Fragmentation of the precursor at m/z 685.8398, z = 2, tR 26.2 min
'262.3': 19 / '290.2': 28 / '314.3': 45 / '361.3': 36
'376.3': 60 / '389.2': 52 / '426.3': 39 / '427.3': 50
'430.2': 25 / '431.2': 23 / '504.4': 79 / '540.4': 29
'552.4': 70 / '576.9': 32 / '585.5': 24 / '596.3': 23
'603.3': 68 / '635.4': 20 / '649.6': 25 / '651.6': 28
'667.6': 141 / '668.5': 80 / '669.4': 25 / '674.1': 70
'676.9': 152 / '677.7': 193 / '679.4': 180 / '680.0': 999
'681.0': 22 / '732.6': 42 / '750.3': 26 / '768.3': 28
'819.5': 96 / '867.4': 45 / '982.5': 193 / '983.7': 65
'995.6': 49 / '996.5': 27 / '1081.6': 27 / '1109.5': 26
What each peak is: 376.3 = y(3) +NSR, 504.4 = y(4) +Q, 603.3 = y(5) +V, 732.6 = y(6) +E, 819.5 = y(7) +S, 982.5 = y(8) +Y, 576.9 = y(10)(2+) +AV, 290.2 = b(3) +FAA, 389.2 = b(4) +V, 552.4 = b(5) +Y, 768.3 = b(7) +SE, 867.4 = b(8) +V, 995.6 = b(9) +Q, 1109.5 = b(10) +N, 585.5 = y(5)-18, 750.3 = b(7)-18, 361.3 = a(4), 676.9 = precursor-18(2+), 983.7 = y(8)+i, 996.5 = b(9)+i
Possible sequences:
- FAAVYSEVQNSR | 99%
Modified residues: none
Chemical formula: C60H91N17O20
Mass error: +1.8 ppm
Bonds covered: 9 of 11
Precursor neutral mass: 1369.665 Da
Order not shown by the fragments: F1-A2, S11-R12

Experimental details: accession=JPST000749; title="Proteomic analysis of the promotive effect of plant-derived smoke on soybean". Sample conditions: organism: Glycine max (soybean). Proteolysis: trypsin. The instrument used was LTQ Orbitrap. Low-resolution MS/MS; allow 0.5 m/z on fragment masses.